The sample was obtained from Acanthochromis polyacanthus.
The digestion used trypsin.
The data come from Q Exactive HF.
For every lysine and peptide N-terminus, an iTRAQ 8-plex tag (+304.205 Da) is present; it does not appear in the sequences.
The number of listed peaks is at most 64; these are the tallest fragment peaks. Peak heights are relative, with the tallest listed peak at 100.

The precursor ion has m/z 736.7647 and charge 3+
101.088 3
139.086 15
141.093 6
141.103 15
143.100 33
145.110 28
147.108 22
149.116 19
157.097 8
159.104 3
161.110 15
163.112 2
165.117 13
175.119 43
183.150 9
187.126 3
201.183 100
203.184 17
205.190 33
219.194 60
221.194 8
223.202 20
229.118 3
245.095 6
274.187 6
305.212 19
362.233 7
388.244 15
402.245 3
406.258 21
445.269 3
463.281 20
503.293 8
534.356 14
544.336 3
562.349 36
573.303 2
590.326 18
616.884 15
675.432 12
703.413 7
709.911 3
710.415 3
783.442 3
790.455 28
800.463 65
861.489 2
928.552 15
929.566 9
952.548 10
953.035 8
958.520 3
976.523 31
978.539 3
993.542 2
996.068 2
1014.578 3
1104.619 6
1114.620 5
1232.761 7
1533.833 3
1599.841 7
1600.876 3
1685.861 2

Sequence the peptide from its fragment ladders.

At charge 3+, a precursor m/z of 736.7647 gives a neutral mass of 2207.272 Da.

y ladder as read from the C-terminus, with water plus a proton (19.018) as the base:
y1 175.119: +156.101 = R
y2 274.187: +99.068 = V
y3 402.245: +128.058 = Q
y4 503.293: +101.048 = T
y5 590.326: +87.033 = S
y6 703.413: +113.087 = L/I
y7 800.463: +97.050 = P
y8 1232.761: +432.298 = K(+304.21)
y 1533.833: +301.072 = an open gap
The last y ion falls 674.45 short of MH+, which corresponds to an open gap

Reading the b ions from the N-terminus, with a proton (1.007) as the start:
b1 406.258: +405.251 = T with the terminal +304.21
b2 463.281: +57.023 = G
b3 562.349: +99.068 = V
b4 675.432: +113.083 = L/I
b5 790.455: +115.023 = D
b6 861.489: +71.034 = A
b7 976.523: +115.034 = D

Spectrum assigned to TGVIDADKPISTQVR (calc. 2207.274 Da). The masses do not tell L from I, so that choice is not read from the ladders.

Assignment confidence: 99%
Labelled peaks:
175.119: y1
274.187: y2
402.245: y3
503.293: y4
590.326: y5
703.413: y6
800.463: y7
1232.761: y8
616.884: y8++
709.911: y10++
1533.833: y11
406.258: b1
463.281: b2
562.349: b3
675.432: b4
790.455: b5
861.489: b6
976.523: b7
573.303: y5-NH3
783.442: y7-NH3
445.269: b2-H2O
544.336: b3-H2O
958.520: b7-H2O
534.356: a3
305.212: intact tag
710.415: y10++ isotope